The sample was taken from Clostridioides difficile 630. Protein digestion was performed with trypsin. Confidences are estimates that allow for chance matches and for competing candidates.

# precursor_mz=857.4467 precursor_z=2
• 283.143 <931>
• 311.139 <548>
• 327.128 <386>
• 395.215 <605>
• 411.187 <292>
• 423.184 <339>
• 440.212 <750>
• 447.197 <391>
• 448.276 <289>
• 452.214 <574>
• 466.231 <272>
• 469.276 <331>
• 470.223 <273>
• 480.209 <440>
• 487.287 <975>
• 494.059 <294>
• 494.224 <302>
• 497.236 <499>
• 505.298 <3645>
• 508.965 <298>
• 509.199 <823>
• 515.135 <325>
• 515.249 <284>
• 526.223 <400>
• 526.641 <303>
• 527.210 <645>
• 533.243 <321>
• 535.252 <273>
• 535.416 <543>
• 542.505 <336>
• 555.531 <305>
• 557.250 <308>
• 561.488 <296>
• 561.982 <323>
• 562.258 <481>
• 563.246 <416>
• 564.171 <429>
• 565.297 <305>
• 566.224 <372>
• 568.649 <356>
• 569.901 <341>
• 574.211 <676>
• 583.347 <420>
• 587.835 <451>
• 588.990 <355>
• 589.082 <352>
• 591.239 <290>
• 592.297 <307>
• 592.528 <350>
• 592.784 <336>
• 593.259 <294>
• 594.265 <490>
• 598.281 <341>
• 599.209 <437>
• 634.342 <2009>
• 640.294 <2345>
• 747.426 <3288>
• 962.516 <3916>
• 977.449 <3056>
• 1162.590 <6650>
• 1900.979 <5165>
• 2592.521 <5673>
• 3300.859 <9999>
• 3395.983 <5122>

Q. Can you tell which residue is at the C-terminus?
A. K (lysine).

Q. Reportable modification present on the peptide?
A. No, none to report.

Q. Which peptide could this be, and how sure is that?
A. YFIQAESQLEGSTIK, confident

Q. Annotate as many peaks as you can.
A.
m/z 283.143: a2
m/z 311.139: b2
m/z 448.276: y4
m/z 487.287: y5-H2O
m/z 505.298: y5
m/z 535.252: b4-NH3
m/z 634.342: y6
m/z 747.426: y7
m/z 962.516: y9
m/z 1162.590: y11

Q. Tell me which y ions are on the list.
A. y4, y5, y6, y7, y9 and y11.

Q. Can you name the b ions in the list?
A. b2.

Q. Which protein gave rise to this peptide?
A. Peptidase, M24 family (CD630_22610, Q185D0), residues 70 to 84.